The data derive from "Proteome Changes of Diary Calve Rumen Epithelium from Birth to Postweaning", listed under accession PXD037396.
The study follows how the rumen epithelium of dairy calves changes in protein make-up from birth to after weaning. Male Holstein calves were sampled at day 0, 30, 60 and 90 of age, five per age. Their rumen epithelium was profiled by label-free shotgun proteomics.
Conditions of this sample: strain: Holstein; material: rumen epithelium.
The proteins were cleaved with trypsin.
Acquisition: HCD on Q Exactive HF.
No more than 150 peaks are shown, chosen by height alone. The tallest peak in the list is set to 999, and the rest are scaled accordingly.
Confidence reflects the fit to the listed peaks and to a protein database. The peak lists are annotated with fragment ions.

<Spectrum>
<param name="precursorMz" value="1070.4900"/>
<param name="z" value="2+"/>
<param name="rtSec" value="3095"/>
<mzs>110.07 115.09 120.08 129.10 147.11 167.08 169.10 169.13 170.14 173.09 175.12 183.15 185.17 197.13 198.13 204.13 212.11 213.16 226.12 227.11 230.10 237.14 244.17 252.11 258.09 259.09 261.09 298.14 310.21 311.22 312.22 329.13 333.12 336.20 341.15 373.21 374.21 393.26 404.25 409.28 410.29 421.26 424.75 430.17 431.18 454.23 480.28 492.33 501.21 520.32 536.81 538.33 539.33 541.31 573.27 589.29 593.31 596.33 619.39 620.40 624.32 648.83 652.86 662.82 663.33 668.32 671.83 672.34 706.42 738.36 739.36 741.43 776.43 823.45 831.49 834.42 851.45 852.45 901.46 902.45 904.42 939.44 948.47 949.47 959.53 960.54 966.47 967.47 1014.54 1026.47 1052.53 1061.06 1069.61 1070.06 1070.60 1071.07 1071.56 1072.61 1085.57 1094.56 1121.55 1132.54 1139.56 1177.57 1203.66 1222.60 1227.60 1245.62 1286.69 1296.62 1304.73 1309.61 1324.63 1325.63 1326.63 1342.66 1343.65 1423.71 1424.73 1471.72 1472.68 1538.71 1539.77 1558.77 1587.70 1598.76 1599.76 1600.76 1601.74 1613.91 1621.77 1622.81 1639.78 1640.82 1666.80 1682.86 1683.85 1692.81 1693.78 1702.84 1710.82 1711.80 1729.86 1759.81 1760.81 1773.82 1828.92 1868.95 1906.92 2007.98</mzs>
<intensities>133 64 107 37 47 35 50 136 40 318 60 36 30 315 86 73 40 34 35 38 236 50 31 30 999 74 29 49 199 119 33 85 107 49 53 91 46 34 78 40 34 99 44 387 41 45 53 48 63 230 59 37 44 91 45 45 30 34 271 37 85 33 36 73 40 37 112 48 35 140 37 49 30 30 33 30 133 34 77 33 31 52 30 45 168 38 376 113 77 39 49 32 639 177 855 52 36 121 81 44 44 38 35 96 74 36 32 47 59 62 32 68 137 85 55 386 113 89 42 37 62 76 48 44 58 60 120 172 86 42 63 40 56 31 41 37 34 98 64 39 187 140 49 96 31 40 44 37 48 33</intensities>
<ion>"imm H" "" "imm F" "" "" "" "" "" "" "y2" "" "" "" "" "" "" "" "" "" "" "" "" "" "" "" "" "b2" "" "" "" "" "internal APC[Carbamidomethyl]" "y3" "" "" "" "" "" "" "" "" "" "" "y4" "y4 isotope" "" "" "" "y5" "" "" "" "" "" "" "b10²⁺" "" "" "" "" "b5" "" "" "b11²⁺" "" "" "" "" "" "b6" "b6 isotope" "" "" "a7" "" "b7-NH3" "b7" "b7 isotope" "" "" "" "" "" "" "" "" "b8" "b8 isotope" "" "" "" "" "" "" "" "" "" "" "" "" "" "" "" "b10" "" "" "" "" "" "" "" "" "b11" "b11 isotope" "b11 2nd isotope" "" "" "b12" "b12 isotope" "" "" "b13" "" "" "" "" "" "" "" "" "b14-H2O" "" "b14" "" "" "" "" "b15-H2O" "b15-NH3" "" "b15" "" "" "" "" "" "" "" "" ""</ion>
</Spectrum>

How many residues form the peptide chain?
Number of residues: 19.

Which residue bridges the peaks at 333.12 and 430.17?
Gap 97.05: proline (P), residue mass 97.05.

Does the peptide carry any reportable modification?
Yes, the following: carbamidomethylation on C17.

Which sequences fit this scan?
MELLHNIDPNFVDTAPC[Carbamidomethyl]PG
Confidence: 99%